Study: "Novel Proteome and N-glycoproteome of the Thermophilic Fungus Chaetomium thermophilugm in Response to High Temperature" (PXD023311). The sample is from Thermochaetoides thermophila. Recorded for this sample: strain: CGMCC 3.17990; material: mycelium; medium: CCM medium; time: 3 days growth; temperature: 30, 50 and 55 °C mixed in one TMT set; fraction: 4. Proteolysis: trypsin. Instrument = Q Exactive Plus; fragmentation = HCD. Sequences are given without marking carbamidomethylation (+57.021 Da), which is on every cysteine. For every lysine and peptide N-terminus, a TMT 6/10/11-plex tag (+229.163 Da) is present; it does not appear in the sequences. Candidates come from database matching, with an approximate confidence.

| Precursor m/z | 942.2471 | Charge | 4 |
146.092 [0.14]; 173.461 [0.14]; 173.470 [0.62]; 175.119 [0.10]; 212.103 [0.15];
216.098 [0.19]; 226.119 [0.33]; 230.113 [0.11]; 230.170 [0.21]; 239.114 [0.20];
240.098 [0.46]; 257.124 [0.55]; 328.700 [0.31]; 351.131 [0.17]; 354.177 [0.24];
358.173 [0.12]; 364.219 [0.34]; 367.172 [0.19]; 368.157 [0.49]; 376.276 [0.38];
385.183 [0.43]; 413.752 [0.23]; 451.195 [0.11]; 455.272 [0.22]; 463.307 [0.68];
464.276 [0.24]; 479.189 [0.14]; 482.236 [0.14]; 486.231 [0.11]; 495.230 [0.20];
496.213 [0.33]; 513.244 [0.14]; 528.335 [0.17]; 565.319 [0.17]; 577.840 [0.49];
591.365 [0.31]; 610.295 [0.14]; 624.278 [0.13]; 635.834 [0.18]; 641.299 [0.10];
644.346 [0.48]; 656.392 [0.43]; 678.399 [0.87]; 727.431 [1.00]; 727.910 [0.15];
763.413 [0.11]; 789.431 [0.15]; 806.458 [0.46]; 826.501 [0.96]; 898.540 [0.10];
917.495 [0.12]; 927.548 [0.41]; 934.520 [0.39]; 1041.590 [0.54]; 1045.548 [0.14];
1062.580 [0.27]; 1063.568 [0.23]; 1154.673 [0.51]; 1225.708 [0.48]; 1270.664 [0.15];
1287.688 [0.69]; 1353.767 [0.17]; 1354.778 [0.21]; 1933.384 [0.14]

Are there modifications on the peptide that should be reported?
No modification to report.

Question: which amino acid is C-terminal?
K, lysine.

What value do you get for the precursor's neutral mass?
(m/z − 1.00728) × 4 = 3764.959 Da.

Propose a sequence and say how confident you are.
LANQAVTNLAQTQQQQQQQQPQQQQSQSK (secure, 99%)

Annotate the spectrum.
internal QT-18 212.103, internal TN 216.098, internal QP 226.119, internal QT 230.113, intact tag 230.170, internal QQ 257.124, internal QQP 354.177, internal QTQ 358.173, y1 376.276, internal QQQ 385.183, y2 463.307, internal QQQP 482.236, internal QTQQ 486.231, internal QQQQ 513.244, b3 528.335, y3 591.365, internal PQQQQ 610.295, y9-17^2 635.834, y9^2 644.346, b4 656.392, y4 678.399, b5 727.431, y5-17 789.431, y5 806.458, b6 826.501, y6-17 917.495, b7 927.548, y6 934.520, b8 1041.590, y7-17 1045.548, y7 1062.580, b9 1154.673, b10 1225.708, y9-17 1270.664, y9 1287.688, b11 1353.767, b11 isotope 1354.778

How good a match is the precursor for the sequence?
Theory gives m/z 942.2463; the error is then +0.9 ppm.

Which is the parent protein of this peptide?
Uncharacterized protein (CTHT_0035080, G0S6P1, Chaetomium thermophilum), residues 7 to 35.

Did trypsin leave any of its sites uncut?
The peptide contains none.

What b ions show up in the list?
b3, b4, b5, b6, b7, b8, b9, b10 and b11.